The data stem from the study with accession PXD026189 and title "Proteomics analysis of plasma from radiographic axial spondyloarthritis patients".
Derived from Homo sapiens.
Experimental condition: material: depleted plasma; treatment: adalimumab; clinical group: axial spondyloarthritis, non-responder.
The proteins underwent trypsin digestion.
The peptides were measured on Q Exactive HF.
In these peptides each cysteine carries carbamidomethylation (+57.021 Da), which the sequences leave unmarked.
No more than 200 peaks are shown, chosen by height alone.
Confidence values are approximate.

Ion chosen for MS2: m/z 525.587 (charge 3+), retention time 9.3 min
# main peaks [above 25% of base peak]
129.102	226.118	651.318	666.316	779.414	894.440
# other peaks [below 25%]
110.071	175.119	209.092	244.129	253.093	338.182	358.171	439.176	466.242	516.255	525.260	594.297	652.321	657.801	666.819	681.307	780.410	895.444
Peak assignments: 175.119 -> y1 +R, 338.182 -> y2 +Y, 466.242 -> y3 +Q, 594.297 -> y4 +Q, 651.318 -> y5 +G, 779.414 -> y6 +K, 894.440 -> y7 +D, 516.255 -> y8^2 +H, 666.316 -> y10^2 +NW, 244.129 -> b2 +DK, 358.171 -> b3 +N, 681.307 -> b5 +WH, 657.801 -> y10-NH3^2, 226.118 -> b2-H2O, 253.093 -> internal HD, 110.071 -> H immonium, 652.321 -> y5+i, 666.819 -> y10^2+i, 895.444 -> y7+i
Assignment: DKNWHDKGQQYR, probability 99%
Modifications: none
Calculated monoisotopic mass: 1573.7386 Da
Matched intensity: 70%
Bonds covered: 10 of 11
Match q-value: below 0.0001
From protein: Apolipoprotein L1 (APOL1, O14791)
Residues: 126-137
Organism: Homo sapiens
Stretches of unproven order: D1-K2